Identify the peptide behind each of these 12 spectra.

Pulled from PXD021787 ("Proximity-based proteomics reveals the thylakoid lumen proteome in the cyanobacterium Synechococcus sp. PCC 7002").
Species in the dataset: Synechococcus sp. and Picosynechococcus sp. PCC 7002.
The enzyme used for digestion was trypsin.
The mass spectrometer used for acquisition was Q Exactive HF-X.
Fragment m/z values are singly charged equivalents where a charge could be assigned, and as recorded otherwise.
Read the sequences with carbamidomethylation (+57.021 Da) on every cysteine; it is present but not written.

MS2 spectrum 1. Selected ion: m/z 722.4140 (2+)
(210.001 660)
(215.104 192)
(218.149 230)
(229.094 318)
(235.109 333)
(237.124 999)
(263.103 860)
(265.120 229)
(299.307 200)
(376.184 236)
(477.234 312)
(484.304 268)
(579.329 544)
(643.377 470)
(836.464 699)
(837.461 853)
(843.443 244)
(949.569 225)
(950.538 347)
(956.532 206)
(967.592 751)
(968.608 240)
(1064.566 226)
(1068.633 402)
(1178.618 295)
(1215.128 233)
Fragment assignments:
y2: 218.15
y6: 643.38
y9: 967.59
y9²⁺: 484.30
y10: 1068.63
b2: 263.10
b3: 376.18
b4: 477.23
y9-H2O: 949.57
a2: 235.11
Possible peptides:
1. DFITPVKPNTIAK, 90%
Chemical formula: C67H110N16O19
Matched intensity: 39%

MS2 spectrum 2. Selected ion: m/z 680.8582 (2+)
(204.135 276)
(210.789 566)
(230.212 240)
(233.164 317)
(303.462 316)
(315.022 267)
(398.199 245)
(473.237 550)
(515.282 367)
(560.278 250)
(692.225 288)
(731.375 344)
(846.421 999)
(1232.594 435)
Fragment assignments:
y2: 204.14
y5: 473.24
y8: 846.42
y12: 1232.59
b5: 515.28
y4-H2O: 398.20
y7-H2O: 731.38
Possible peptides:
1. KSGELPYLGPDGK, 90%
Chemical formula: C61H97N15O20
Matched intensity: 59%

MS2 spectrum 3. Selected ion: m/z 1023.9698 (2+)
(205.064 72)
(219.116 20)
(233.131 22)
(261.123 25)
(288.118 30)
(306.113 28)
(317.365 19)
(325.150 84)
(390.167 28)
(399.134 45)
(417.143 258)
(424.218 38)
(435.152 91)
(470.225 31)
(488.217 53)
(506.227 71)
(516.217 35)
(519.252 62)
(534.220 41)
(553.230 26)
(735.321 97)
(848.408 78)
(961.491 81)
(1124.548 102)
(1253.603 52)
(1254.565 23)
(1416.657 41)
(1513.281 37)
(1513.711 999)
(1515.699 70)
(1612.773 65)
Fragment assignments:
y4: 519.25
y6: 735.32
y7: 848.41
y8: 961.49
y9: 1124.55
y10: 1253.60
y11: 1416.66
y12: 1513.71
y13: 1612.77
b3: 288.12
b4: 435.15
b5: 534.22
b4-H2O: 417.14
b5-CH4SO: 470.23
b5-H2O: 516.22
a5: 506.23
internal-GM[Oxidation]: 205.06
internal-PY: 261.12
internal-TGM[Oxidation]: 306.11
internal-PYE: 390.17
internal-PYEY: 553.23
Possible peptides:
1. ETGM[Oxidation]VPYEYLLSESQER, 99%
Chemical formula: C88H135N21O33S
Matched intensity: 85%

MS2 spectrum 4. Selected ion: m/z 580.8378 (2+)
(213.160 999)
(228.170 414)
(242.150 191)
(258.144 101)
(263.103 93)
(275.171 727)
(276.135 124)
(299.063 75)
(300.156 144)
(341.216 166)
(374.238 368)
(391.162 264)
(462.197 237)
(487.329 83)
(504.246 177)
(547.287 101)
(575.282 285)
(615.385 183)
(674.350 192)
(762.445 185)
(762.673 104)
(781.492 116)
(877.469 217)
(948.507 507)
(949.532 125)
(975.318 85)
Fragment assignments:
y2: 275.17
y3: 374.24
y4: 487.33
y6: 615.39
y7: 762.45
y8: 877.47
y9: 948.51
b2: 213.16
b7: 674.35
y2-NH3: 258.14
internal-VK: 228.17
internal-GAI: 242.15
internal-DF: 263.10
internal-FGA: 276.14
internal-LAD: 300.16
internal-GAIV: 341.22
internal-ADFG: 391.16
Possible peptides:
1. VLADFGAIVKQ, 99%
Chemical formula: C54H89N13O15
Matched intensity: 79%

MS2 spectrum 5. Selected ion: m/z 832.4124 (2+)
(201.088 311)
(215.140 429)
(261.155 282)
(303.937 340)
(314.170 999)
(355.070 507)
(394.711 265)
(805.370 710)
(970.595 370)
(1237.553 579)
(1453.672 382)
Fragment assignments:
y2: 261.16
y7: 805.37
y11: 1237.55
b3: 314.17
internal-AE: 201.09
Possible peptides:
1. LAELGFDLSDNDLNK, 90%
Chemical formula: C72H114N18O27
Matched intensity: 56%

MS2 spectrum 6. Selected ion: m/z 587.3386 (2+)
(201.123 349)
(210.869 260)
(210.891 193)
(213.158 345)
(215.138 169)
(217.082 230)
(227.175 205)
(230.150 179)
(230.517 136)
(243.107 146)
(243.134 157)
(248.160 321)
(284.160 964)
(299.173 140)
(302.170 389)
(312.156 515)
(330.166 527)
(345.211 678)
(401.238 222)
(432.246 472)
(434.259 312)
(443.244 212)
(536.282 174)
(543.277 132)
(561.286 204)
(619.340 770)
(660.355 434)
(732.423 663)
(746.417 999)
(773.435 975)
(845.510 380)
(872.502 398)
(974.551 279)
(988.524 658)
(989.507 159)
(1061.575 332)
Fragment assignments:
y2: 248.16
y3: 345.21
y4: 432.25
y5: 561.29
y6: 660.36
y7: 773.44
y8: 872.50
b3: 302.17
b4: 401.24
y2-H2O: 230.15
y5-H2O: 543.28
b3-H2O: 284.16
Possible peptides:
1. STLVIVESPTK, 99%
Chemical formula: C52H92N12O18
Matched intensity: 39%

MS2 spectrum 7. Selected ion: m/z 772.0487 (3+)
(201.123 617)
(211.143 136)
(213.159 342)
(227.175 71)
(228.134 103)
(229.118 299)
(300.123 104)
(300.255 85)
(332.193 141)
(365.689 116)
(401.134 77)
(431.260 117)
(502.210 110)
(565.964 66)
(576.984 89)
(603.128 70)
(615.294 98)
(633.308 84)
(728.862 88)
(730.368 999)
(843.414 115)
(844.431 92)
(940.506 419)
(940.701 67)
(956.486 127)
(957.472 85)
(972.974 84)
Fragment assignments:
y3: 332.19
y4: 431.26
y6: 633.31
y7: 730.37
y7²⁺: 365.69
y9: 940.51
b2: 229.12
b8: 843.41
b9: 956.49
a2: 201.12
internal-PI: 211.14
internal-II: 227.18
internal-VQ: 228.13
Possible peptides:
1. DIISGDELISDDTPIPSDVQGK, 90%
Chemical formula: C98H160N24O40
Matched intensity: 70%

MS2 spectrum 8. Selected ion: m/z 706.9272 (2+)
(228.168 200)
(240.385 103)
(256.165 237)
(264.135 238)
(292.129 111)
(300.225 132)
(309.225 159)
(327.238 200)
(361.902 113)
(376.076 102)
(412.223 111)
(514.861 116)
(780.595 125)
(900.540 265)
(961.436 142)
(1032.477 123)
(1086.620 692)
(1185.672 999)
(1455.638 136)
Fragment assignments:
y8: 900.54
y10: 1086.62
y11: 1185.67
b2: 228.17
b3: 327.24
b3-H2O: 309.23
Possible peptides:
1. VKVGETIEIVGIR, 90%
Chemical formula: C63H113N17O19
Matched intensity: 58%

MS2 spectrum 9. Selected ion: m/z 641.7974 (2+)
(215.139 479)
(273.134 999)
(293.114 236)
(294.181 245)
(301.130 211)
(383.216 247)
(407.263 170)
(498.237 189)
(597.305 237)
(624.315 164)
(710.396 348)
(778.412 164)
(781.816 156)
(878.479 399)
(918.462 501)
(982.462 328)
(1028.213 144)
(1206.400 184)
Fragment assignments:
y2: 294.18
y3: 407.26
y6: 778.41
y8: 982.46
b2: 301.13
y8-CH4SO: 918.46
a2: 273.13
Possible peptides:
1. NWGM[Oxidation]QQDLFK, 90%
Chemical formula: C57H83N15O17S
Matched intensity: 48%

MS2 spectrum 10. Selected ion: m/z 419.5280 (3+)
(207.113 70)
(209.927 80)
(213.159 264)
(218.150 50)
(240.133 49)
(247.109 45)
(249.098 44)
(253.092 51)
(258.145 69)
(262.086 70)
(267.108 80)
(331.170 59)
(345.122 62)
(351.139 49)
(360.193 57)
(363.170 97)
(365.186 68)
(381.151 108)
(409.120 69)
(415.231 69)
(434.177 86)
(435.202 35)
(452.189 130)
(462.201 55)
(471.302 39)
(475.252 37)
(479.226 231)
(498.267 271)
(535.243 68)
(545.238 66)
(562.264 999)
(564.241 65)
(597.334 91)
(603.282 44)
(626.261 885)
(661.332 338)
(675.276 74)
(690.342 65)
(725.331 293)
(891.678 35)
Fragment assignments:
y3: 435.20
y4: 564.24
b2: 267.11
b3: 381.15
b4: 452.19
y2-NH3: 258.15
y5-NH3: 675.28
b2-H2O: 249.10
b4-H2O: 434.18
Possible peptides:
1. EHNAIQECQK, 90%
Chemical formula: C50H81N17O19S
Matched intensity: 13%

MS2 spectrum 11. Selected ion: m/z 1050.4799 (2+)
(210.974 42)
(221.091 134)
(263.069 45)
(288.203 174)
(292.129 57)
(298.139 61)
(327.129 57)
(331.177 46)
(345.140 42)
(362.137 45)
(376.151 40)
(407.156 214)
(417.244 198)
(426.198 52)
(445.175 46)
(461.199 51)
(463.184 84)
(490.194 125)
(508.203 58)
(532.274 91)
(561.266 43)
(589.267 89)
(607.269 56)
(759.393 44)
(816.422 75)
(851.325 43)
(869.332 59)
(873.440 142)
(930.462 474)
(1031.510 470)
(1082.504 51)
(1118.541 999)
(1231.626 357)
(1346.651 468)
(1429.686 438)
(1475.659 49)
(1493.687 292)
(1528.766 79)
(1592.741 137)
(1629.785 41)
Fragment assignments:
y2: 288.20
y3: 417.24
y4: 532.27
y6: 759.39
y7: 816.42
y8: 873.44
y9: 930.46
y10: 1031.51
y11: 1118.54
y12: 1231.63
y13: 1346.65
y14: 1493.69
y15: 1592.74
b2: 221.09
b3: 292.13
b4: 407.16
b5: 508.20
b6: 607.27
b8: 869.33
y14-CH4SO: 1429.69
y15-CH4SO: 1528.77
b5-H2O: 490.19
b8-H2O: 851.33
internal-M[Oxidation]D: 263.07
internal-GADT: 345.14
internal-VM[Oxidation]D: 362.14
internal-M[Oxidation]DL: 376.15
internal-DTVM[Oxidation]: 463.18
Possible peptides:
1. YGADTVM[Oxidation]DLSTGGGNLDEIR, 99%
Chemical formula: C86H138N24O35S
Matched intensity: 90%

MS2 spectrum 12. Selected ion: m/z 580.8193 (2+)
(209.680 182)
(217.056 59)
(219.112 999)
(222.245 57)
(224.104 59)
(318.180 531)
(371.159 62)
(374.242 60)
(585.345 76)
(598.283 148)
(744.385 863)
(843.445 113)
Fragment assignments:
y3: 374.24
y7: 744.39
y8: 843.45
b2: 219.11
b3: 318.18
internal-PGSEQV: 598.28
Possible peptides:
1. AFVVPGSEQVK, 90%
Chemical formula: C53H85N13O16
Matched intensity: 85%